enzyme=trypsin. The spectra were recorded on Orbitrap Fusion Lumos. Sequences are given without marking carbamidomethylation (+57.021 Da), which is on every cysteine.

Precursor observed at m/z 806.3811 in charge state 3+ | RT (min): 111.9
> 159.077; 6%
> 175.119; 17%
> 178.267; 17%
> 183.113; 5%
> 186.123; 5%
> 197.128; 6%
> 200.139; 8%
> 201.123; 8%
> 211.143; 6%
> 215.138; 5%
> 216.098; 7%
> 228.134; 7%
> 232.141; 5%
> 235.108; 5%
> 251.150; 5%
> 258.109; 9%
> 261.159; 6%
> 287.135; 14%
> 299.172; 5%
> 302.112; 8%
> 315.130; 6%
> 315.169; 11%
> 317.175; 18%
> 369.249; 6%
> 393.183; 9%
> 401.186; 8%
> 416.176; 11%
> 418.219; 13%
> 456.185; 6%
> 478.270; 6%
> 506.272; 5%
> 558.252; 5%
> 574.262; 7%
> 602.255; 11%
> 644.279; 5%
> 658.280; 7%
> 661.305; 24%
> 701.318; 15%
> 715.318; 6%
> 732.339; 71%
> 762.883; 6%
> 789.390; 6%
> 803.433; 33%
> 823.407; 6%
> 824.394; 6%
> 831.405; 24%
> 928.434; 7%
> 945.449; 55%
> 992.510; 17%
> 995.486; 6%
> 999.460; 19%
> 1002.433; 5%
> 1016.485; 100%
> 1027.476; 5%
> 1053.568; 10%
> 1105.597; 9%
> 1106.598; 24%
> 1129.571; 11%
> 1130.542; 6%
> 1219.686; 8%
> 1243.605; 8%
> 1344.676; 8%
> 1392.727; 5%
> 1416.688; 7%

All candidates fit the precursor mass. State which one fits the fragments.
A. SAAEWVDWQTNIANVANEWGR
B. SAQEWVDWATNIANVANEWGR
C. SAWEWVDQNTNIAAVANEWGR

Option B. Number of matched b and y ions: 12 for A, 17 for B and 8 for C.

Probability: 99%
Peak annotations: 1016.485: y9+, 732.339: y6+, 945.449: y8+, 831.405: y7+, 661.305: y5+, 999.460: y9-NH3+, 175.119: y1+, 701.318: b6+, 287.135: b3+, 418.219: y3+, 1129.571: y10+, 416.176: b4+, 602.255: b5+, 258.109: int. QE, 1243.605: y11+, 302.112: int. DW, 200.139: int. NI-CO, 1344.676: y12+, 401.186: y3-NH3+, 228.134: int. NI, 216.098: int. TN, 574.262: a5+, 928.434: y8-NH3+, 159.077: b2+, 715.318: y6-NH3+, 315.130: int. ANE, 299.172: int. NIA, 644.279: y5-NH3+, 1002.433: b8+, 232.141: y2+